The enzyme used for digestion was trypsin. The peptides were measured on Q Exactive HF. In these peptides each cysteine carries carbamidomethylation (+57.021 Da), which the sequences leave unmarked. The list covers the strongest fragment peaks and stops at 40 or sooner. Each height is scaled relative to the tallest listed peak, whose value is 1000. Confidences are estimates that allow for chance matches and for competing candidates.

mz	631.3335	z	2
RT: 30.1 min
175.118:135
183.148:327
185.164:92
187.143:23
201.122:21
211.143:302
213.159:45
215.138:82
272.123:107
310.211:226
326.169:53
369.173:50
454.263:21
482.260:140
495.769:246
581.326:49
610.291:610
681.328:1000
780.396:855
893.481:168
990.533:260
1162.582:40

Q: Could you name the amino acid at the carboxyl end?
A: That is arginine (R).

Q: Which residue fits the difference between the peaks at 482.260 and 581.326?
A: The gap comes to 99.066. The residue that fits is valine (V), residue mass 99.068.

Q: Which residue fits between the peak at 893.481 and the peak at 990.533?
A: The residue mass of proline (P) is 97.053, which matches the gap of 97.052.

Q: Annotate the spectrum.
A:
| m/z | ion |
|---|---|
| 175.118 | y1 +R |
| 610.291 | y6 |
| 681.328 | y7 +A |
| 780.396 | y8 +V |
| 893.481 | y9 +I |
| 990.533 | y10 +P |
| 495.769 | y10(2+) |
| 1162.582 | y12 +GD |
| 272.123 | b3 +VGD |
| 369.173 | b4 +P |
| 482.260 | b5 +I |
| 581.326 | b6 +V |
| 454.263 | a5 |
| 183.148 | internal-PI-CO |
| 185.164 | internal-IV-CO |
| 211.143 | internal-PI |
| 213.159 | internal-IV |
| 310.211 | internal-PIV |
| 326.169 | internal-DPI |

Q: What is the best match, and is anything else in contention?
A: VGDPIVAGSAYGR
Confidence: 99%
Competing matches: nothing close

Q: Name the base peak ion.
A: Identity of m/z 681.328: y7 - the last 7 residues (AGSAYGR), charge 1+.

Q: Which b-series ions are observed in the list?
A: b3, b4, b5 and b6.